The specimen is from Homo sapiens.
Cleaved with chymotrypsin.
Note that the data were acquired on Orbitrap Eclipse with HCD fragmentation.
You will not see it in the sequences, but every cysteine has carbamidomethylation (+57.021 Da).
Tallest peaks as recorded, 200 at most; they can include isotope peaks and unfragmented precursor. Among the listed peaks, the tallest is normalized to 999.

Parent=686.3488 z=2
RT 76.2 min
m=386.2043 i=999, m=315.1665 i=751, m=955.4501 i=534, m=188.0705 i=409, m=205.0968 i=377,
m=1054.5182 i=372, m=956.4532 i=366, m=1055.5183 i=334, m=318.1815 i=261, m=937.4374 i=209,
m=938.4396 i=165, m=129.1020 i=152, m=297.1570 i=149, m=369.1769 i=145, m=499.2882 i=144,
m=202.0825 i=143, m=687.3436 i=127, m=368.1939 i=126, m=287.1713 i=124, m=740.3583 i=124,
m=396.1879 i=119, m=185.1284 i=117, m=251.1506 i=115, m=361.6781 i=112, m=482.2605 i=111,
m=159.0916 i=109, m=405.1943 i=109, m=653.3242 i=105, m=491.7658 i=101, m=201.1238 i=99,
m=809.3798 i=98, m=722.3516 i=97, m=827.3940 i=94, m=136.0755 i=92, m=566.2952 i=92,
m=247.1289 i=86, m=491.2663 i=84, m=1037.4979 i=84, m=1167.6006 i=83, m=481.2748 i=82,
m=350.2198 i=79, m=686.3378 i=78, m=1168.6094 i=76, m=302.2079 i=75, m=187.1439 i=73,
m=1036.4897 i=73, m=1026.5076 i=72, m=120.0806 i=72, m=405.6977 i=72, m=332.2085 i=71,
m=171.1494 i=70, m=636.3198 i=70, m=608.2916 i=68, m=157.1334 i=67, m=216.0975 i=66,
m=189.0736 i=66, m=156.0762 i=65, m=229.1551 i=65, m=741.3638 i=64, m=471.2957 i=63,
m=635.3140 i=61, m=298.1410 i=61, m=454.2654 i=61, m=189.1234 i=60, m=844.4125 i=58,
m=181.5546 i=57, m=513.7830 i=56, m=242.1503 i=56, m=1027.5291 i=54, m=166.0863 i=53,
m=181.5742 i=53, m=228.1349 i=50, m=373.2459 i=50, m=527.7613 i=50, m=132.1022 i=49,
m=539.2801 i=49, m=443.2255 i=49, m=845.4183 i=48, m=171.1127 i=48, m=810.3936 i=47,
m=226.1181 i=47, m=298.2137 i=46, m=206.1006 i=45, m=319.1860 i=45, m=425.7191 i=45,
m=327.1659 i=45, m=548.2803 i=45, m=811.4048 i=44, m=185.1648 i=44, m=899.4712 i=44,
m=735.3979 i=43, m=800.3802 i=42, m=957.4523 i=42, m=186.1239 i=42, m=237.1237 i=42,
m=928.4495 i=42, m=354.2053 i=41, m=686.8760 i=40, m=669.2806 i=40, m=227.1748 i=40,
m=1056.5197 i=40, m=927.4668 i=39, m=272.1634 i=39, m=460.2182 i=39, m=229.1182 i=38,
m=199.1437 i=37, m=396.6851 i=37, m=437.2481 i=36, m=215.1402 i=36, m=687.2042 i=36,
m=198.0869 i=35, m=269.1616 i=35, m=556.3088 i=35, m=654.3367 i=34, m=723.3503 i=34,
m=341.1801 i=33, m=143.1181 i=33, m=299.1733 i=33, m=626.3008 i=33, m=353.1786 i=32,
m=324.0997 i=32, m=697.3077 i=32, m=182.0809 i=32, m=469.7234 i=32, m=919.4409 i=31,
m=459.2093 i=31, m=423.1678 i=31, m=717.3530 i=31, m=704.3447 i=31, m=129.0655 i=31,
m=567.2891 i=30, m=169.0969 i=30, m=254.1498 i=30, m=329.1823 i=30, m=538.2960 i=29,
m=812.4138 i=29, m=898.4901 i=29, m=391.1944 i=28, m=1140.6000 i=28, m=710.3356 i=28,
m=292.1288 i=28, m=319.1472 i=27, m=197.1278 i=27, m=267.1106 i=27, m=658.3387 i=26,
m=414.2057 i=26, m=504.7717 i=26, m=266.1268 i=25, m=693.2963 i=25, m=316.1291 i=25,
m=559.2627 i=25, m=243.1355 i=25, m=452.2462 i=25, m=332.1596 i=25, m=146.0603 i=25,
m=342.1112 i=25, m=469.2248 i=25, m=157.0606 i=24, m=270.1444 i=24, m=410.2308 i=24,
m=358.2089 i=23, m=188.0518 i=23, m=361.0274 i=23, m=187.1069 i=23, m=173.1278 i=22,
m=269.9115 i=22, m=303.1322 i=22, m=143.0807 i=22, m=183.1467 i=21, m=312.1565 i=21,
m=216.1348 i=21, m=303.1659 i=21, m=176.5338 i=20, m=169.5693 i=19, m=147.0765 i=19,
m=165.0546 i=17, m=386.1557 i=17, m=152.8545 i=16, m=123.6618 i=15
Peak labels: y1 (205.0968), y2 (318.1815), b2 (251.1506), b3 (350.2198), b4 (437.2481), b5 (566.2952), b6 (653.3242), b6++ (327.1659), b7 (740.3583), b8 (827.3940), b9 (955.4501), b10 (1054.5182), b10++ (527.7613), b11 (1167.6006), b3-H2O (332.2085), b5-H2O (548.2803), b6-H2O (635.3140), b7-H2O (722.3516), b7-H2O++ (361.6781), b8-H2O (809.3798), b8-H2O++ (405.1943), b9-H2O (937.4374), b9-H2O++ (469.2248), b10-NH3 (1037.4979), a5 (538.2960), int SQV-H2O (297.1570), int SSQ (303.1322), int SQV (315.1665), Imm-W (159.0916), y1 isotope (206.1006), y2 isotope (319.1860), b8-H2O++ isotope (405.6977), b7-H2O isotope (723.3503), b7 isotope (741.3638), b9-H2O isotope (938.4396), b9 isotope (956.4532), b9 2nd isotope (957.4523), b10 isotope (1055.5183), b10 2nd isotope (1056.5197), b11 isotope (1168.6094)
Interpretation: HLVSESSSQVLW [99%]
Modifications: none | Monoisotopic mass: 1370.6830 Da | Precursor mass error: +0.0 ppm | Share of listed intensity explained: 41% | Bonds covered: 10 of 11 | Source protein: Voltage-gated monoatomic cation channel TMEM109 (TMEM109, Q9BVC6) | Location: 75-86 | Measured neutral mass: 1370.683 Da